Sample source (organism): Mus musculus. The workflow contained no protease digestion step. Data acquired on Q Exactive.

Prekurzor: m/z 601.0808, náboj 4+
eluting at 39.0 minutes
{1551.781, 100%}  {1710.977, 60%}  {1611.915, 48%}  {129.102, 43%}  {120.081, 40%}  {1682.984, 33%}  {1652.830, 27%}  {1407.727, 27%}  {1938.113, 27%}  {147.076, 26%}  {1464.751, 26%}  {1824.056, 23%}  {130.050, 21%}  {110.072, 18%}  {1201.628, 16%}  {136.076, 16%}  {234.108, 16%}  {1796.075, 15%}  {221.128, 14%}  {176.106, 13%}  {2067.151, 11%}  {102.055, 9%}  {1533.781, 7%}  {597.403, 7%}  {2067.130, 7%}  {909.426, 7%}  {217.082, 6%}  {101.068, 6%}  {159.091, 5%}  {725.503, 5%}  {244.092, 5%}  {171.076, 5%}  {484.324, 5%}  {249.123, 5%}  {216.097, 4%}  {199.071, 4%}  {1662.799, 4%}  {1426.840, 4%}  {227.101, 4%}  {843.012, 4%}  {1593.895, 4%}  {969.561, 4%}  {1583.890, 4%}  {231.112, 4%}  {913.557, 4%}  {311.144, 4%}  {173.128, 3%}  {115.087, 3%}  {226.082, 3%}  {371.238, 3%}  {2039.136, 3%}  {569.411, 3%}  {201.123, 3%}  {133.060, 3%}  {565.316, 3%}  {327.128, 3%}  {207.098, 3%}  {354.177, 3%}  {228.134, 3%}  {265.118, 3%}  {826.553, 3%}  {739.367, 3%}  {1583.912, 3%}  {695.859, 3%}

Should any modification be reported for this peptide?
No, nothing to report.

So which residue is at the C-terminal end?
Glutamine, i.e. Q.

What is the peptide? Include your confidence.
RTLLIKTVETRDGQVINETSQ
Estimated confidence: very high

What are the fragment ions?
1710.977 b15 | 1611.915 b14 | 1682.984 a15 | 1938.113 b17 | 147.076 y1 | 1824.056 b16 | 130.050 y1-NH3 | 234.108 y2 | 1796.075 a16 | 2067.151 b18 | 102.055 immonium E | 597.403 b5 | 217.082 y2-NH3 | 725.503 b6 | 484.324 b4 | 216.097 y2-H2O | 1426.840 b12 | 1593.895 b14-H2O | 969.561 b17²⁺ | 371.238 b3 | 569.411 a5 | 826.553 b7 | 1583.912 a14

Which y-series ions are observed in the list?
y1 and y2.

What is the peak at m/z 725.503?
It is b6 at m/z 725.503: the first 6 residues (RTLLIK), charge 1+.

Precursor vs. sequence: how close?
Compared with the calculated m/z (601.0816), the error amounts to -1.3 ppm.